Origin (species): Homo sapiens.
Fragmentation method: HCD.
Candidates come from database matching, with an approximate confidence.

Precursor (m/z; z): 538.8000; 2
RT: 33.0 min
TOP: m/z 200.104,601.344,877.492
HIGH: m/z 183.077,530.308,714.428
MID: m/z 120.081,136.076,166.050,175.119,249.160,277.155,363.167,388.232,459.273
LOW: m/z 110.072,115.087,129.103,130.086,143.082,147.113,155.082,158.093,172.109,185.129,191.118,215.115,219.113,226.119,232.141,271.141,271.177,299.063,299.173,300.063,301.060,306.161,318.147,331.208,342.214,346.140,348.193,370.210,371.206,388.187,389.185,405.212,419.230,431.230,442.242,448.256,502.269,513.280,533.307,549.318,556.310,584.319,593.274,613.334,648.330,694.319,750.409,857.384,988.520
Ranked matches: {"AQYLAAAGVGR": 0.99}
PTMs: none
Molecular formula: C47H77N15O14
Monoisotopic mass: 1075.5774 Da
Precursor mass error: +7.4 ppm
Share of listed intensity explained: 80%
Organism: Homo sapiens
Precursor neutral mass: 1075.585 Da
Residues the ladder does not order: A1-Q2
Fragment ions:
* 115.087 = internal-AA-28
* 136.076 = immonium Y
* 143.082 = internal-AA
* 158.093 = y1-17
* 172.109 = a2
* 175.119 = y1
* 183.077 = b2-17
* 185.129 = internal-LA
* 200.104 = b2
* 215.115 = y2-17
* 232.141 = y2
* 249.160 = internal-YL-28
* 271.141 = internal-AAAG
* 277.155 = internal-YL
* 299.173 = internal-AAGV
* 331.208 = y3
* 346.140 = b3-17
* 348.193 = internal-YLA
* 363.167 = b3
* 371.206 = y4-17
* 388.232 = y4
* 405.212 = internal-QYL
* 419.230 = internal-YLAA
* 442.242 = y5-17
* 459.273 = y5
* 513.280 = y6-17
* 530.308 = y6
* 584.319 = y7-17
* 601.344 = y7
* 714.428 = y8
* 877.492 = y9
* 988.520 = y10-17